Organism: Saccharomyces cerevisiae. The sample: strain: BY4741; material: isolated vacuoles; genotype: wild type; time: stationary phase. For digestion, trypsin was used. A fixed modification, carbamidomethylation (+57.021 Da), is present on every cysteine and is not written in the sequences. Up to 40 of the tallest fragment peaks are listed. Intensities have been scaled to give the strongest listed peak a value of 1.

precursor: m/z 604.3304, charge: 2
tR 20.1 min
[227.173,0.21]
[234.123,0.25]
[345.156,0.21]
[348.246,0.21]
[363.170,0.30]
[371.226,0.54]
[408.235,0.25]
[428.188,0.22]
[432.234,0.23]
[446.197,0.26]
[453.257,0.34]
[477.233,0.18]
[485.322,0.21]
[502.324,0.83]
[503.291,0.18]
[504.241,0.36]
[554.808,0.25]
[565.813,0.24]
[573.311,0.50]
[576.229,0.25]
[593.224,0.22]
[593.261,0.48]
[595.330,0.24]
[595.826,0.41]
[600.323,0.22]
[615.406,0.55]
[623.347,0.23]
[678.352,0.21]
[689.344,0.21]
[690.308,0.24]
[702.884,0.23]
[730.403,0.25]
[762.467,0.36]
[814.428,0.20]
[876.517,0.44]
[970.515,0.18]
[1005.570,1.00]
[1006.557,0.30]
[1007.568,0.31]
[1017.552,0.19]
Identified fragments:
502.324: y4
615.406: y5
762.467: y6
876.517: y7
1005.570: y8
503.291: y8++
446.197: b4
593.261: b5
371.226: y3-H2O
576.229: b5-NH3
595.330: precursor-H2O++
595.826: precursor-NH3++
Proposed peptide: TTENFILELK
Confidence: 99%
Not ruled out: -
Calculated monoisotopic mass: 1206.6496 Da | Error: -2.8 ppm | Matched intensity: 44% | Bond coverage: 5 of 9 | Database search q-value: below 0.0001 | Protein: Vacuolar protein sorting-associated protein 8 (VPS8, P39702) | Species: Saccharomyces cerevisiae | Residues whose order the peaks leave open: L7-K10